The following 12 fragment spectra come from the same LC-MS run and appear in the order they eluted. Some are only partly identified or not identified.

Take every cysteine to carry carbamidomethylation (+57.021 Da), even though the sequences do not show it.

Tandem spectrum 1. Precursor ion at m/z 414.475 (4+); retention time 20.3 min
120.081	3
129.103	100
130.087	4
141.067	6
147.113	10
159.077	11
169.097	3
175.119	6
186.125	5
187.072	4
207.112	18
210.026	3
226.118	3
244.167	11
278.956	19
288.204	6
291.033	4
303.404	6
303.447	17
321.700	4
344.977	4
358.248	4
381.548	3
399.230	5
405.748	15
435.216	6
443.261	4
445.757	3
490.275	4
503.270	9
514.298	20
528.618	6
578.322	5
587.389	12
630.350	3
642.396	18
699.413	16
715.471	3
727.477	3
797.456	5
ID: ADANKTEKPEKAQPK, 0.95
Fragment matches:
120.081	3	n/a
129.103	100	y1-18
130.087	4	y1-17
141.067	6	n/a
147.113	10	y1
159.077	11	a2
169.097	3	n/a
175.119	6	n/a
186.125	5	n/a
187.072	4	b2
207.112	18	n/a
210.026	3	n/a
226.118	3	n/a
244.167	11	y2
278.956	19	n/a
288.204	6	n/a
291.033	4	n/a
303.404	6	n/a
303.447	17	n/a
321.700	4	n/a
344.977	4	n/a
358.248	4	n/a
381.548	3	n/a
399.230	5	y7^2+
405.748	15	n/a
435.216	6	n/a
443.261	4	y4
445.757	3	n/a
490.275	4	y13^3+
503.270	9	n/a
514.298	20	n/a
528.618	6	y14^3+
578.322	5	y10^2+
587.389	12	n/a
630.350	3	n/a
642.396	18	n/a
699.413	16	n/a
715.471	3	n/a
727.477	3	n/a
797.456	5	y7

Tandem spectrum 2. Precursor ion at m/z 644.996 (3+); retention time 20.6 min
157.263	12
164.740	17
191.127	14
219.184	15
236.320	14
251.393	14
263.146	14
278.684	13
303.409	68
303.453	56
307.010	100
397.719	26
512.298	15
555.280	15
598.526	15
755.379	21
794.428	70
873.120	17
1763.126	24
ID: RQVQDQQQQPGAEHRK, 0.60
Fragment matches:
157.263	12	n/a
164.740	17	n/a
191.127	14	n/a
219.184	15	n/a
236.320	14	n/a
251.393	14	n/a
263.146	14	n/a
278.684	13	n/a
303.409	68	n/a
303.453	56	n/a
307.010	100	n/a
397.719	26	y7^2+
512.298	15	b4
555.280	15	n/a
598.526	15	n/a
755.379	21	b6
794.428	70	y7
873.120	17	n/a
1763.126	24	n/a

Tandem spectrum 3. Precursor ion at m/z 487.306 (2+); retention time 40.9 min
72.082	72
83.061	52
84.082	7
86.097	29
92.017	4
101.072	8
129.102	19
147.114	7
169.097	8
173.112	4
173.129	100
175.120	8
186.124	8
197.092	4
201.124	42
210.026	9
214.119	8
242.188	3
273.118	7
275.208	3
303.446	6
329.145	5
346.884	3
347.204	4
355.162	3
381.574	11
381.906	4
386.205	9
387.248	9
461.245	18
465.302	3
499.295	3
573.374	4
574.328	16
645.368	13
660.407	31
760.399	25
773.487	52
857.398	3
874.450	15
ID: TVISGQLKK, 0.80
Fragment matches:
72.082	72	immonium V
83.061	52	n/a
84.082	7	immonium K-17
86.097	29	immonium L/I
92.017	4	n/a
101.072	8	immonium Q
129.102	19	y1-18
147.114	7	y1
169.097	8	n/a
173.112	4	n/a
173.129	100	a2
175.120	8	n/a
186.124	8	n/a
197.092	4	n/a
201.124	42	b2
210.026	9	n/a
214.119	8	n/a
242.188	3	internal LK
273.118	7	internal SGQ
275.208	3	y2
303.446	6	n/a
329.145	5	n/a
346.884	3	n/a
347.204	4	n/a
355.162	3	n/a
381.574	11	n/a
381.906	4	n/a
386.205	9	internal ISGQ
387.248	9	y7^2+
461.245	18	n/a
465.302	3	n/a
499.295	3	n/a
573.374	4	y5
574.328	16	n/a
645.368	13	n/a
660.407	31	y6
760.399	25	n/a
773.487	52	y7
857.398	3	n/a
874.450	15	n/a
Further peaks fit a co-eluting peptide: VNDALNATR, 2+, precursor 487.26. Ions: y1 175.12, b2 214.12, b3 329.15, y3 347.20, y4 461.25, y5 574.33, y6 645.37, y7 760.40

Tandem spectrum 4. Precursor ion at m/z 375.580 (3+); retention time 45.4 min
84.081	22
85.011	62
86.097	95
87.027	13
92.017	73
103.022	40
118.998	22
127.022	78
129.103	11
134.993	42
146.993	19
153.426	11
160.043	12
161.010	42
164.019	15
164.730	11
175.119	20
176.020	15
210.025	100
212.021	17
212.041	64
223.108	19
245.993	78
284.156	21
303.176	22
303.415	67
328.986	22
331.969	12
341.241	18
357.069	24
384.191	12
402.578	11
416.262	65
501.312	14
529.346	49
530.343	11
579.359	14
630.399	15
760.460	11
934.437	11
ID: KRIPTLLQR, 0.90
Fragment matches:
84.081	22	immonium K-17
85.011	62	n/a
86.097	95	immonium L/I
87.027	13	n/a
92.017	73	n/a
103.022	40	n/a
118.998	22	n/a
127.022	78	n/a
129.103	11	n/a
134.993	42	n/a
146.993	19	n/a
153.426	11	n/a
160.043	12	n/a
161.010	42	n/a
164.019	15	n/a
164.730	11	n/a
175.119	20	y1
176.020	15	n/a
210.025	100	n/a
212.021	17	n/a
212.041	64	n/a
223.108	19	n/a
245.993	78	n/a
284.156	21	n/a
303.176	22	y2
303.415	67	n/a
328.986	22	n/a
331.969	12	n/a
341.241	18	n/a
357.069	24	n/a
384.191	12	n/a
402.578	11	n/a
416.262	65	y3
501.312	14	n/a
529.346	49	y4
530.343	11	n/a
579.359	14	b5-17
630.399	15	y5
760.460	11	n/a
934.437	11	n/a

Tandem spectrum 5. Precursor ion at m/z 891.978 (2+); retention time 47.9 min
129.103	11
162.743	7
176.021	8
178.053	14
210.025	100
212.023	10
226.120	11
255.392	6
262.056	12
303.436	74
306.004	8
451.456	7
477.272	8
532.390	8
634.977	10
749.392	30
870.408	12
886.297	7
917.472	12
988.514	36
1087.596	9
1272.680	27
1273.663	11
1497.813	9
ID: LATPQGGAVAGTQTQVQR, 0.90
Fragment matches:
129.103	11	n/a
162.743	7	n/a
176.021	8	n/a
178.053	14	n/a
210.025	100	n/a
212.023	10	n/a
226.120	11	n/a
255.392	6	n/a
262.056	12	n/a
303.436	74	n/a
306.004	8	n/a
451.456	7	n/a
477.272	8	n/a
532.390	8	n/a
634.977	10	n/a
749.392	30	y15^2+
870.408	12	n/a
886.297	7	n/a
917.472	12	y8
988.514	36	y9
1087.596	9	y10
1272.680	27	y13
1273.663	11	n/a
1497.813	9	n/a

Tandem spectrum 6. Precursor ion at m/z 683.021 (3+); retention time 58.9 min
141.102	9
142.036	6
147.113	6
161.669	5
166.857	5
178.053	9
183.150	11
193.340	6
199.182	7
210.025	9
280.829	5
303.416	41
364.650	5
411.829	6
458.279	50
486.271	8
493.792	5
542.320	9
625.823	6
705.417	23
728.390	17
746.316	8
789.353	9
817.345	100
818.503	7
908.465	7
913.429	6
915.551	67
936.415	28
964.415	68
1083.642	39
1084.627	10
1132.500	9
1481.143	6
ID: no confident match

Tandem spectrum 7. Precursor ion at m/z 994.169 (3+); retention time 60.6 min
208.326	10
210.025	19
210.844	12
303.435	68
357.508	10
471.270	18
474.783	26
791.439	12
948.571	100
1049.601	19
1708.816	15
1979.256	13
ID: SNSALSEEQLTPDASTAASATPPVALPAQR, 0.60
Fragment matches:
208.326	10	n/a
210.025	19	n/a
210.844	12	n/a
303.435	68	n/a
357.508	10	n/a
471.270	18	y4
474.783	26	y9^2+
791.439	12	n/a
948.571	100	y9
1049.601	19	y10
1708.816	15	n/a
1979.256	13	n/a

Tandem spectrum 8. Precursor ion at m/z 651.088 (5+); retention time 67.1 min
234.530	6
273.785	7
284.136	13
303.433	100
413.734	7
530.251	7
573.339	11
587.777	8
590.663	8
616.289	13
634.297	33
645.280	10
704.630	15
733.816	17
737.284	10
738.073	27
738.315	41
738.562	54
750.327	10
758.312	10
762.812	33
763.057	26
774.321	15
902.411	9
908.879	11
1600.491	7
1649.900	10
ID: no peptide assigned

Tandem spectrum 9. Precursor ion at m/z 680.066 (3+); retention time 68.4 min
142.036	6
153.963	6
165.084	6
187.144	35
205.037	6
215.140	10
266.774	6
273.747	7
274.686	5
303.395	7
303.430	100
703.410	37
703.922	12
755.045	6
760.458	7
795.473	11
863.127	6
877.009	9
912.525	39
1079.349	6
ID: TLAYALPVVERLQAQLPR, 0.60
Fragment matches:
142.036	6	n/a
153.963	6	n/a
165.084	6	n/a
187.144	35	a2
205.037	6	n/a
215.140	10	b2
266.774	6	n/a
273.747	7	n/a
274.686	5	n/a
303.395	7	n/a
303.430	100	n/a
703.410	37	y12^2+
703.922	12	n/a
755.045	6	n/a
760.458	7	n/a
795.473	11	y14^2+
863.127	6	n/a
877.009	9	y15^2+
912.525	39	y16^2+
1079.349	6	n/a

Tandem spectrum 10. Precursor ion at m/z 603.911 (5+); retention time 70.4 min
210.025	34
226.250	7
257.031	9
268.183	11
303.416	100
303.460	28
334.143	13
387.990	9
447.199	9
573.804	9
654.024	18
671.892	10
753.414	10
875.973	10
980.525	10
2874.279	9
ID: GFEVVYMTEPIDEYVIQHLKEYKGK, 0.60
Fragment matches:
210.025	34	n/a
226.250	7	n/a
257.031	9	n/a
268.183	11	n/a
303.416	100	n/a
303.460	28	n/a
334.143	13	b3
387.990	9	n/a
447.199	9	n/a
573.804	9	n/a
654.024	18	y16^3+
671.892	10	y11^2+
753.414	10	y12^2+
875.973	10	n/a
980.525	10	y16^2+
2874.279	9	n/a

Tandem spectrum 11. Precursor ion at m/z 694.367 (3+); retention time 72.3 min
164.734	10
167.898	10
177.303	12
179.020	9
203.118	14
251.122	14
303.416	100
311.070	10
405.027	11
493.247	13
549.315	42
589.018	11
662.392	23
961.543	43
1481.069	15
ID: FMLTGSQNQIDAILFLNR, 0.60
Fragment matches:
164.734	10	n/a
167.898	10	n/a
177.303	12	n/a
179.020	9	n/a
203.118	14	n/a
251.122	14	a2
303.416	100	n/a
311.070	10	n/a
405.027	11	n/a
493.247	13	b4
549.315	42	y4
589.018	11	n/a
662.392	23	y5
961.543	43	y8
1481.069	15	n/a

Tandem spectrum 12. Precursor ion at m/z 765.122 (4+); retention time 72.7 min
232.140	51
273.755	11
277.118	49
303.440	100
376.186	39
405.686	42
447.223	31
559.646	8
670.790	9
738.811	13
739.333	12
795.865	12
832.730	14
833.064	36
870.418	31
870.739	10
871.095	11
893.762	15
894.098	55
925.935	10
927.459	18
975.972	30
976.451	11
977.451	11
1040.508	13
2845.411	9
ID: not identified

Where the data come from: organism=Drosophila virilis. The study asks how the dosage compensation complex selects X-chromosome binding sites in Drosophila virilis compared with D. melanogaster. FLAG-tagged virilis MSL2 was affinity-purified and its interacting proteins identified by label-free mass spectrometry against FLAG-only control pull-downs, with 4 biological replicates each. Sample conditions: treatment: FLAG pull-down of MSL2vir-FLAG; extract: anti-FLAG affinity purification, on-bead tryptic digest. The digesting enzyme was trypsin. MS/MS on Q Exactive HF, fragmentation by HCD.